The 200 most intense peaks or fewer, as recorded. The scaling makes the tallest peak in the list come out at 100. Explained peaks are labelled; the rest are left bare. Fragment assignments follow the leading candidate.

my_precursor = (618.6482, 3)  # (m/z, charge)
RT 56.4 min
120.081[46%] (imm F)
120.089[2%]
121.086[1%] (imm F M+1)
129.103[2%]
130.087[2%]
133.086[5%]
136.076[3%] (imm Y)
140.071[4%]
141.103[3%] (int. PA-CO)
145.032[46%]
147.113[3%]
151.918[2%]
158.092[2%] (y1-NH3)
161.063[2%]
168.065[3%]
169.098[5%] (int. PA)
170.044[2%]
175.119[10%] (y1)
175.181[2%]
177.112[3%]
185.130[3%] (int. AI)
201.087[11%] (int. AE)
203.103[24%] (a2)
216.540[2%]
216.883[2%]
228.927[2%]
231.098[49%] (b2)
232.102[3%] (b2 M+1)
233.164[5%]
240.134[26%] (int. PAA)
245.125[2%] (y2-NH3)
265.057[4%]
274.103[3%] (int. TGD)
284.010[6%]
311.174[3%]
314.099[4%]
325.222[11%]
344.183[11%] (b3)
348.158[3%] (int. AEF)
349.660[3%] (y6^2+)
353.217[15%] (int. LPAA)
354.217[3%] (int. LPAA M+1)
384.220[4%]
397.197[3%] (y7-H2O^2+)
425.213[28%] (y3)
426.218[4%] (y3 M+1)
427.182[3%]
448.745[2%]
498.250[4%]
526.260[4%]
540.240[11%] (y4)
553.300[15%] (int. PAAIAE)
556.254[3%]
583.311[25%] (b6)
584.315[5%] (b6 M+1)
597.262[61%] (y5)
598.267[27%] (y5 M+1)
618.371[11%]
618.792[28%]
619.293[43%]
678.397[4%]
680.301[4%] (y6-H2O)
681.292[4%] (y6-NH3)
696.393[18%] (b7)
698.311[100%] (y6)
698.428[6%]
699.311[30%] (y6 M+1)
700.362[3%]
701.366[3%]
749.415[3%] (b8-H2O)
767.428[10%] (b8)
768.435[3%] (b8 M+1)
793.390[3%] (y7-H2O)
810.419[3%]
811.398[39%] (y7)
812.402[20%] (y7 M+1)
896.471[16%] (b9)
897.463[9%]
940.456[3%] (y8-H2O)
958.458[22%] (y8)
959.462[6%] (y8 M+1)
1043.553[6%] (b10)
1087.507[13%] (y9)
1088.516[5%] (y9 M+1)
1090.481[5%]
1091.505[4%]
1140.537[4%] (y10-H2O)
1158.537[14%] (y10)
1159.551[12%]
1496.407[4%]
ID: TELPAAIAEFLTGDYSR (99%)
Modifications: none
Molecular formula: C83H128N20O28
Calculated mass: 1852.9207 Da
Matched intensity: 73%
Cleavages seen: 12 of 16
Protein match: Solute carrier family 38 member 6 (SLC38A6, Q8IZM9)
Protein positions: 145-161
Organism: Homo sapiens
Precursor neutral mass: 1852.923 Da
Order not shown by the fragments: T1-E2, P4-A6, Y15-S16

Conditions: Organism(s): Homo sapiens. The peptides come from proteins digested with trypsin. Fragmentation | HCD.